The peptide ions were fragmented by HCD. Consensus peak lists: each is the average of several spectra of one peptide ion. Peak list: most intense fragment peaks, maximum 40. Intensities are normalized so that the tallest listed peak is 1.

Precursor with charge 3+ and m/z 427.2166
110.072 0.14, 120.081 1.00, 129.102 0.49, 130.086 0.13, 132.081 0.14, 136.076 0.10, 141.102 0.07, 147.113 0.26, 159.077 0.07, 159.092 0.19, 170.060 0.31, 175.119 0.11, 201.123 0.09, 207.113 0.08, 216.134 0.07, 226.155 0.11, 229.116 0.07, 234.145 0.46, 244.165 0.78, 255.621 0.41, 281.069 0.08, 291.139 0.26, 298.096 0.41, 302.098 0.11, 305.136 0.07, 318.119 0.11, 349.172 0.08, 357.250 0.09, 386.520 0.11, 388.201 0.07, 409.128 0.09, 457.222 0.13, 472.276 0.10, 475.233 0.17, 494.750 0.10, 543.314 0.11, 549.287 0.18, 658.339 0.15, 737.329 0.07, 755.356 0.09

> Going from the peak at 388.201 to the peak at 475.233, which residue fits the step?
They sit 87.032 apart, and that matches serine (S) (residue mass 87.032).

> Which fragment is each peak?
147.113: y1 +K, 244.165: y2 +P, 357.250: y3 +I, 472.276: y4 +D, 543.314: y5 +A, 658.339: y6 +D, 388.201: b3 +KMQ, 475.233: b4 +S, 737.329: b6 +FD, 129.102: y1-H2O, 130.086: y1-NH3, 226.155: y2-H2O, 457.222: b4-H2O, 229.116: b4-H2O 2+, 302.098: int. DAD, 120.081: immonium F

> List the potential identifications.
KMQSFDADIPK - firm